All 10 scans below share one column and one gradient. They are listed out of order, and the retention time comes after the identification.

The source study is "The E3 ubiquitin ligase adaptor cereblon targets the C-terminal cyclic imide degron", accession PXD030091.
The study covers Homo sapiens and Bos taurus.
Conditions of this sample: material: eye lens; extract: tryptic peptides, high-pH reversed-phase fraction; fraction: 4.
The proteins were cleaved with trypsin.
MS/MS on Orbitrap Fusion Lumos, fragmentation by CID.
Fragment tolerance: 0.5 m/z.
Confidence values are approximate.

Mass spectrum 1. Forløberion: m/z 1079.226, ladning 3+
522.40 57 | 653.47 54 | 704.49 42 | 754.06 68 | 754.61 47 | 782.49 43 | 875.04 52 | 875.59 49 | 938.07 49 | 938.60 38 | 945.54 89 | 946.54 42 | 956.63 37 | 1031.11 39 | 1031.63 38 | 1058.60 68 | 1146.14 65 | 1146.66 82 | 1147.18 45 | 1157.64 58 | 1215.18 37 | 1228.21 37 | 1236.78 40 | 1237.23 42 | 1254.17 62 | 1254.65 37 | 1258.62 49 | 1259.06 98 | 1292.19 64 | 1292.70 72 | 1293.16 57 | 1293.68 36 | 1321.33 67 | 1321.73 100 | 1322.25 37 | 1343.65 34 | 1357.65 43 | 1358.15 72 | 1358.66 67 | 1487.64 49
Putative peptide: [+229.1629]-FHLTEVHSLNVLEGSWVLYEMPSYR (fairly confident)
Ions assigned:
522.40 57 <y4> | 653.47 54 <y5> | 704.49 42 <b10++> | 754.06 68 <b11++> | 754.61 47 <unassigned> | 782.49 43 <y6> | 875.04 52 <b13++> | 875.59 49 <unassigned> | 938.07 49 <b22+++ or b15-H2O++> | 938.60 38 <unassigned> | 945.54 89 <y7> | 946.54 42 <y7 13C> | 956.63 37 <b6> | 1031.11 39 <unassigned> | 1031.63 38 <unassigned> | 1058.60 68 <y8> | 1146.14 65 <b18++> | 1146.66 82 <unassigned> | 1147.18 45 <unassigned> | 1157.64 58 <y9> | 1215.18 37 <unassigned> | 1228.21 37 <unassigned> | 1236.78 40 <unassigned> | 1237.23 42 <unassigned> | 1254.17 62 <unassigned> | 1254.65 37 <y21++> | 1258.62 49 <unassigned> | 1259.06 98 <unassigned> | 1292.19 64 <b20++> | 1292.70 72 <unassigned> | 1293.16 57 <unassigned> | 1293.68 36 <unassigned> | 1321.33 67 <unassigned> | 1321.73 100 <unassigned> | 1322.25 37 <unassigned> | 1343.65 34 <y10> | 1357.65 43 <unassigned> | 1358.15 72 <b21++> | 1358.66 67 <unassigned> | 1487.64 49 <unassigned>
Recorded at 148.4 min

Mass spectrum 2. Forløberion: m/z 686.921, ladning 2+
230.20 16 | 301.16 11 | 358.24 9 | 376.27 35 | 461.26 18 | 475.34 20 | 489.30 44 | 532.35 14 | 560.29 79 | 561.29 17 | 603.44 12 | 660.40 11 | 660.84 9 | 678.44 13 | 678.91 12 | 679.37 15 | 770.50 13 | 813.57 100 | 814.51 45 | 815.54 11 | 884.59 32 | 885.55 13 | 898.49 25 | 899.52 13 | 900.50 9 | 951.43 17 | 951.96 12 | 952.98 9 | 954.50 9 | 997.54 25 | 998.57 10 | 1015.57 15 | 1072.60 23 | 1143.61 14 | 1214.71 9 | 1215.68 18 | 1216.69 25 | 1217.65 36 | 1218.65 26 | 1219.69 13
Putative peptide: [+229.1629]-AGMAPLQVK[+229.1629] (confident)
Ions assigned:
230.20 16 <unassigned> | 301.16 11 <b1> | 358.24 9 <b2> | 376.27 35 <y1> | 461.26 18 <a3> | 475.34 20 <y2> | 489.30 44 <b3> | 532.35 14 <a4> | 560.29 79 <b4> | 561.29 17 <b4 13C> | 603.44 12 <y3> | 660.40 11 <unassigned> | 660.84 9 <unassigned> | 678.44 13 <unassigned> | 678.91 12 <unassigned> | 679.37 15 <unassigned> | 770.50 13 <b6> | 813.57 100 <y5> | 814.51 45 <y5 13C> | 815.54 11 <unassigned> | 884.59 32 <y6> | 885.55 13 <y6 13C> | 898.49 25 <b7> | 899.52 13 <b7 13C> | 900.50 9 <unassigned> | 951.43 17 <unassigned> | 951.96 12 <unassigned> | 952.98 9 <unassigned> | 954.50 9 <unassigned> | 997.54 25 <b8> | 998.57 10 <unassigned> | 1015.57 15 <y7> | 1072.60 23 <y8> | 1143.61 14 <unassigned> | 1214.71 9 <unassigned> | 1215.68 18 <unassigned> | 1216.69 25 <unassigned> | 1217.65 36 <unassigned> | 1218.65 26 <unassigned> | 1219.69 13 <unassigned>
Recorded at 58.3 min

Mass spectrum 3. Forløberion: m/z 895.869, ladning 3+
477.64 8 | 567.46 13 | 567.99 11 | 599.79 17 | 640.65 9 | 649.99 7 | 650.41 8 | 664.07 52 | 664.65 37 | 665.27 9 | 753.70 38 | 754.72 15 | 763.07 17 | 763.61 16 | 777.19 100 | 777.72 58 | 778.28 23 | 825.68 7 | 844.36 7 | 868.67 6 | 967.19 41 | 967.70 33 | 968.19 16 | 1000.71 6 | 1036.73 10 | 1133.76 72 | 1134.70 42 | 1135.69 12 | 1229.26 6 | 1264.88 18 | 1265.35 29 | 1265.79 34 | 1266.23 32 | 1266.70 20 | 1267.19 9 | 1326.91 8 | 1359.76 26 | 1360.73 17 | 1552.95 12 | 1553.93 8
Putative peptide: [+229.1629]-VK[+229.1629]GPK[+229.1629]EPEPPADLYTK[+229.1629] (confident)
Ions assigned:
477.64 8 <y2> | 567.46 13 <y8++> | 567.99 11 <unassigned> | 599.79 17 <b5++> | 640.65 9 <y3> | 649.99 7 <unassigned> | 650.41 8 <unassigned> | 664.07 52 <b6++> | 664.65 37 <unassigned> | 665.27 9 <unassigned> | 753.70 38 <y4> | 754.72 15 <y4 13C> | 763.07 17 <unassigned> | 763.61 16 <unassigned> | 777.19 100 <b8++> | 777.72 58 <unassigned> | 778.28 23 <unassigned> | 825.68 7 <b9++> | 844.36 7 <unassigned> | 868.67 6 <y5> | 967.19 41 <b12++> | 967.70 33 <unassigned> | 968.19 16 <unassigned> | 1000.71 6 <y14++> | 1036.73 10 <y7> | 1133.76 72 <y8> | 1134.70 42 <y8 13C> | 1135.69 12 <unassigned> | 1229.26 6 <unassigned> | 1264.88 18 <unassigned> | 1265.35 29 <unassigned> | 1265.79 34 <unassigned> | 1266.23 32 <unassigned> | 1266.70 20 <unassigned> | 1267.19 9 <unassigned> | 1326.91 8 <b6> | 1359.76 26 <y10> | 1360.73 17 <y10 13C> | 1552.95 12 <b8> | 1553.93 8 <b8 13C>
Recorded at 57.4 min

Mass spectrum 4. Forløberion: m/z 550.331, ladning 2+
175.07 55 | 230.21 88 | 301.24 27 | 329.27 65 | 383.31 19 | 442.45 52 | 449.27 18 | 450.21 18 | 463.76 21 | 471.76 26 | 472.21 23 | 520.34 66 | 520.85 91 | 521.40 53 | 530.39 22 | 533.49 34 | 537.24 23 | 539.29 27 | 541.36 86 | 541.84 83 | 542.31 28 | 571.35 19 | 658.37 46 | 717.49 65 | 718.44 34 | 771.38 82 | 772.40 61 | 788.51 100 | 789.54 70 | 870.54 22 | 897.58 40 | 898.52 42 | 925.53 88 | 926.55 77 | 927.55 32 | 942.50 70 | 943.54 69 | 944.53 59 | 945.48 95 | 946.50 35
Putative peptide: [+229.1629]-VLQFAHR (confident)
Ions assigned:
175.07 55 <y1> | 230.21 88 <unassigned> | 301.24 27 <a1> | 329.27 65 <b1> | 383.31 19 <y3> | 442.45 52 <b2> | 449.27 18 <unassigned> | 450.21 18 <unassigned> | 463.76 21 <b6++> | 471.76 26 <unassigned> | 472.21 23 <unassigned> | 520.34 66 <unassigned> | 520.85 91 <unassigned> | 521.40 53 <unassigned> | 530.39 22 <y4> | 533.49 34 <unassigned> | 537.24 23 <unassigned> | 539.29 27 <unassigned> | 541.36 86 <p-H2O++> | 541.84 83 <unassigned> | 542.31 28 <unassigned> | 571.35 19 <unassigned> | 658.37 46 <y5> | 717.49 65 <b4> | 718.44 34 <b4 13C> | 771.38 82 <y6> | 772.40 61 <unassigned> | 788.51 100 <b5> | 789.54 70 <unassigned> | 870.54 22 <unassigned> | 897.58 40 <unassigned> | 898.52 42 <unassigned> | 925.53 88 <b6> | 926.55 77 <unassigned> | 927.55 32 <unassigned> | 942.50 70 <unassigned> | 943.54 69 <unassigned> | 944.53 59 <unassigned> | 945.48 95 <unassigned> | 946.50 35 <unassigned>
Recorded at 48.0 min

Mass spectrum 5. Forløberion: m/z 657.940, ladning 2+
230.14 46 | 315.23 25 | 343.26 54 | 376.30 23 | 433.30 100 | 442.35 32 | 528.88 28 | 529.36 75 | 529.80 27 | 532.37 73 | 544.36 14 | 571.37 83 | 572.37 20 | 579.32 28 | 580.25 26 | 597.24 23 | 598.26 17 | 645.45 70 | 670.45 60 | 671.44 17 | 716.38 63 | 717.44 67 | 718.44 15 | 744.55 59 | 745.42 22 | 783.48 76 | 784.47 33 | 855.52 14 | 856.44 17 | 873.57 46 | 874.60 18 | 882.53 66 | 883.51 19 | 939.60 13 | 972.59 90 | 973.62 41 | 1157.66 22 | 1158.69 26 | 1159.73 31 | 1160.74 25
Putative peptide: [+229.1629]-IVEVLVGK[+229.1629] (confident)
Ions assigned:
230.14 46 <unassigned> | 315.23 25 <a1> | 343.26 54 <b1> | 376.30 23 <y1> | 433.30 100 <y2> | 442.35 32 <b2> | 528.88 28 <unassigned> | 529.36 75 <unassigned> | 529.80 27 <unassigned> | 532.37 73 <y3> | 544.36 14 <unassigned> | 571.37 83 <b3> | 572.37 20 <b3 13C> | 579.32 28 <unassigned> | 580.25 26 <unassigned> | 597.24 23 <unassigned> | 598.26 17 <unassigned> | 645.45 70 <y4> | 670.45 60 <b4> | 671.44 17 <b4 13C> | 716.38 63 <unassigned> | 717.44 67 <unassigned> | 718.44 15 <unassigned> | 744.55 59 <y5> | 745.42 22 <y5 13C> | 783.48 76 <b5> | 784.47 33 <b5 13C> | 855.52 14 <y6-H2O> | 856.44 17 <y6-NH3> | 873.57 46 <y6> | 874.60 18 <y6 13C> | 882.53 66 <b6> | 883.51 19 <b6 13C> | 939.60 13 <b7> | 972.59 90 <y7> | 973.62 41 <y7 13C> | 1157.66 22 <unassigned> | 1158.69 26 <unassigned> | 1159.73 31 <unassigned> | 1160.74 25 <unassigned>
Recorded at 89.7 min

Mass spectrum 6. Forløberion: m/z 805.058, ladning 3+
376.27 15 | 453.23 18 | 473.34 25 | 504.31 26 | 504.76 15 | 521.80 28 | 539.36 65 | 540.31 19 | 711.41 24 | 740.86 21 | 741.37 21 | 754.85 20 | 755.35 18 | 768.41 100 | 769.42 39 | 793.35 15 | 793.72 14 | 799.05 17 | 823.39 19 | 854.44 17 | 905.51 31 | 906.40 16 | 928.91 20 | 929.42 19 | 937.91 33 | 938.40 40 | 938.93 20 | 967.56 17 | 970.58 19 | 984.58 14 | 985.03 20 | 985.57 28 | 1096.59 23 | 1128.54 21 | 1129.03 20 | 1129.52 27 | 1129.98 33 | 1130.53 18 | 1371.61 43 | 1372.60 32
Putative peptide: [+229.1629]-GYQYILEC[+57.0215]DHHGGDYK[+229.1629] (confident)
Ions assigned:
376.27 15 <y1> | 453.23 18 <y6++> | 473.34 25 <unassigned> | 504.31 26 <unassigned> | 504.76 15 <unassigned> | 521.80 28 <y7++> | 539.36 65 <y2> | 540.31 19 <y2 13C> | 711.41 24 <y4> | 740.86 21 <unassigned> | 741.37 21 <b4> | 754.85 20 <b10++> | 755.35 18 <unassigned> | 768.41 100 <y5> | 769.42 39 <y5 13C> | 793.35 15 <unassigned> | 793.72 14 <unassigned> | 799.05 17 <p-H2O+++> | 823.39 19 <b11++> | 854.44 17 <b5> | 905.51 31 <y6> | 906.40 16 <y6 13C> | 928.91 20 <b14-H2O++> | 929.42 19 <unassigned> | 937.91 33 <unassigned> | 938.40 40 <b14++> | 938.93 20 <unassigned> | 967.56 17 <b6> | 970.58 19 <unassigned> | 984.58 14 <unassigned> | 985.03 20 <unassigned> | 985.57 28 <unassigned> | 1096.59 23 <b7> | 1128.54 21 <unassigned> | 1129.03 20 <unassigned> | 1129.52 27 <unassigned> | 1129.98 33 <unassigned> | 1130.53 18 <unassigned> | 1371.61 43 <b9> | 1372.60 32 <b9 13C>
Recorded at 57.9 min

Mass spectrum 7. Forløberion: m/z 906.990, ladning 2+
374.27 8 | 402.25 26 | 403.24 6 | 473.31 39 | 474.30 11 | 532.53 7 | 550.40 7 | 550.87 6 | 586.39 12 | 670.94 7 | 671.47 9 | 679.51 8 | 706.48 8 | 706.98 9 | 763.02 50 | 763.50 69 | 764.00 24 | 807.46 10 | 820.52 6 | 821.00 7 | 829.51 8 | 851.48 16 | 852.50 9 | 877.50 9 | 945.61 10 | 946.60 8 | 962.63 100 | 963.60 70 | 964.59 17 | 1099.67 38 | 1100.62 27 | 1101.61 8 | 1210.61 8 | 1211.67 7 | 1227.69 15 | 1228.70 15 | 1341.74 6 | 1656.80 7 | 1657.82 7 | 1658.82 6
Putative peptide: [+42.0106]-MDIAIQHPWFK[+229.1629]R (confident)
Ions assigned:
374.27 8 <a3> | 402.25 26 <b3> | 403.24 6 <b3 13C> | 473.31 39 <b4> | 474.30 11 <b4 13C> | 532.53 7 <y2> | 550.40 7 <y6++> | 550.87 6 <unassigned> | 586.39 12 <b5> | 670.94 7 <y8++> | 671.47 9 <unassigned> | 679.51 8 <y3> | 706.48 8 <y9++> | 706.98 9 <unassigned> | 763.02 50 <y10++> | 763.50 69 <unassigned> | 764.00 24 <unassigned> | 807.46 10 <unassigned> | 820.52 6 <y11++> | 821.00 7 <unassigned> | 829.51 8 <unassigned> | 851.48 16 <b7> | 852.50 9 <b7 13C> | 877.50 9 <unassigned> | 945.61 10 <y5-NH3> | 946.60 8 <unassigned> | 962.63 100 <y5> | 963.60 70 <y5 13C> | 964.59 17 <unassigned> | 1099.67 38 <y6> | 1100.62 27 <y6 13C> | 1101.61 8 <unassigned> | 1210.61 8 <unassigned> | 1211.67 7 <unassigned> | 1227.69 15 <y7> | 1228.70 15 <unassigned> | 1341.74 6 <unassigned> | 1656.80 7 <unassigned> | 1657.82 7 <unassigned> | 1658.82 6 <unassigned>
Recorded at 87.6 min

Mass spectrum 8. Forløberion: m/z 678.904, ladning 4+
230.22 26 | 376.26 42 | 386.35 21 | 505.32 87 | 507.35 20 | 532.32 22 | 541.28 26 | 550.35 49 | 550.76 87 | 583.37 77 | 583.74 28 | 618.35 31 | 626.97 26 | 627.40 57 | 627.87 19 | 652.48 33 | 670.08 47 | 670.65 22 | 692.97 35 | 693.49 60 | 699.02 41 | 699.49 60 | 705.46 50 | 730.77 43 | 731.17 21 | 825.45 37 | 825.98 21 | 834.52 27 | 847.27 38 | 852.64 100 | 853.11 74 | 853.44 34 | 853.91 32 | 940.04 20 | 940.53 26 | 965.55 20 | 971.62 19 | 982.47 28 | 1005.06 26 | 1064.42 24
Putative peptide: [+229.1629]-K[+229.1629]LAYEK[+229.1629]VEVMESIEK[+229.1629] (confident)
Ions assigned:
230.22 26 <unassigned> | 376.26 42 <y1> | 386.35 21 <b3++> | 505.32 87 <y2> | 507.35 20 <b7+++> | 532.32 22 <b5++> | 541.28 26 <unassigned> | 550.35 49 <unassigned> | 550.76 87 <y10+++ or b8+++> | 583.37 77 <b9+++> | 583.74 28 <unassigned> | 618.35 31 <y3> | 626.97 26 <unassigned> | 627.40 57 <b10+++> | 627.87 19 <unassigned> | 652.48 33 <unassigned> | 670.08 47 <b11+++> | 670.65 22 <unassigned> | 692.97 35 <unassigned> | 693.49 60 <unassigned> | 699.02 41 <unassigned> | 699.49 60 <unassigned> | 705.46 50 <y4> | 730.77 43 <unassigned> | 731.17 21 <unassigned> | 825.45 37 <y10++> | 825.98 21 <unassigned> | 834.52 27 <y5> | 847.27 38 <unassigned> | 852.64 100 <unassigned> | 853.11 74 <unassigned> | 853.44 34 <unassigned> | 853.91 32 <unassigned> | 940.04 20 <unassigned> | 940.53 26 <b10++> | 965.55 20 <y6> | 971.62 19 <y12++> | 982.47 28 <unassigned> | 1005.06 26 <b11++> | 1064.42 24 <unassigned>
Recorded at 85.8 min

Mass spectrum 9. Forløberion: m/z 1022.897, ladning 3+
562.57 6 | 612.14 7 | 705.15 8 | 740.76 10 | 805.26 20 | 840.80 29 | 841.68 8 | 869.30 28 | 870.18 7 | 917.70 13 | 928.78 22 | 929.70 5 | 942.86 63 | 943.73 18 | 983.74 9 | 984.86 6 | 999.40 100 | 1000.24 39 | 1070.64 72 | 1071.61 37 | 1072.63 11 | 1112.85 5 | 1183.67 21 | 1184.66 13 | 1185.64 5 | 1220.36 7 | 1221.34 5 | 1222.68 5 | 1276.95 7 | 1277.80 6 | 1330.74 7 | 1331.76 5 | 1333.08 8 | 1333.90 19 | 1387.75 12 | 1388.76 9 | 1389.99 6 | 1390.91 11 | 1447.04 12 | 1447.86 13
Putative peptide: [+229.1629]-GHAAPILYAVWAEAGFLPESELLNLR (fairly confident)
Ions assigned:
562.57 6 <b9++> | 612.14 7 <b10++> | 705.15 8 <b11++> | 740.76 10 <b12++> | 805.26 20 <b13++> | 840.80 29 <b14++> | 841.68 8 <unassigned> | 869.30 28 <b15++> | 870.18 7 <unassigned> | 917.70 13 <unassigned> | 928.78 22 <unassigned> | 929.70 5 <unassigned> | 942.86 63 <b16++> | 943.73 18 <unassigned> | 983.74 9 <unassigned> | 984.86 6 <unassigned> | 999.40 100 <b17++> | 1000.24 39 <unassigned> | 1070.64 72 <y9> | 1071.61 37 <y9 13C> | 1072.63 11 <unassigned> | 1112.85 5 <unassigned> | 1183.67 21 <y10> | 1184.66 13 <y10 13C> | 1185.64 5 <unassigned> | 1220.36 7 <b21++> | 1221.34 5 <unassigned> | 1222.68 5 <b10> | 1276.95 7 <b22++> | 1277.80 6 <unassigned> | 1330.74 7 <y11> | 1331.76 5 <y11 13C> | 1333.08 8 <b23++> | 1333.90 19 <unassigned> | 1387.75 12 <y12> | 1388.76 9 <y12 13C> | 1389.99 6 <unassigned> | 1390.91 11 <unassigned> | 1447.04 12 <b25++> | 1447.86 13 <unassigned>
Recorded at 162.9 min

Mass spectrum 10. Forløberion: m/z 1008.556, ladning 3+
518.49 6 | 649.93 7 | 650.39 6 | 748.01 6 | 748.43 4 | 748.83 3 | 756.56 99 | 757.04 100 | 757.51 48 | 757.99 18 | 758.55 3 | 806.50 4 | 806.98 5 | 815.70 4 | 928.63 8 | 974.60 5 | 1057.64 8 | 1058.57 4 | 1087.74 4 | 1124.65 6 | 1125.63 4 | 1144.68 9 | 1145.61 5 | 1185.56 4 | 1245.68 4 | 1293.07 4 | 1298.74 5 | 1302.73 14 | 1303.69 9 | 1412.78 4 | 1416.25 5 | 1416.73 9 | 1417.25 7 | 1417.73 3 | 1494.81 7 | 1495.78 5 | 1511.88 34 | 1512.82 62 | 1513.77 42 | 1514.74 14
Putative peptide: [+229.1629]-QLAGSELEQLNVPIGTGLDDILETIR (confident)
Ions assigned:
518.49 6 <y4> | 649.93 7 <unassigned> | 650.39 6 <unassigned> | 748.01 6 <y14-H2O++> | 748.43 4 <unassigned> | 748.83 3 <unassigned> | 756.56 99 <unassigned> | 757.04 100 <y14++> | 757.51 48 <unassigned> | 757.99 18 <unassigned> | 758.55 3 <unassigned> | 806.50 4 <y15++> | 806.98 5 <unassigned> | 815.70 4 <unassigned> | 928.63 8 <b7> | 974.60 5 <y8> | 1057.64 8 <b8> | 1058.57 4 <b8 13C> | 1087.74 4 <y9> | 1124.65 6 <unassigned> | 1125.63 4 <unassigned> | 1144.68 9 <y10> | 1145.61 5 <y10 13C> | 1185.56 4 <b9> | 1245.68 4 <y11> | 1293.07 4 <unassigned> | 1298.74 5 <b10> | 1302.73 14 <y12> | 1303.69 9 <y12 13C> | 1412.78 4 <b11> | 1416.25 5 <unassigned> | 1416.73 9 <b25-H2O++ or b25-NH3++> | 1417.25 7 <unassigned> | 1417.73 3 <unassigned> | 1494.81 7 <unassigned> | 1495.78 5 <unassigned> | 1511.88 34 <b12> | 1512.82 62 <y14> | 1513.77 42 <y14 13C> | 1514.74 14 <unassigned>
Recorded at 159.5 min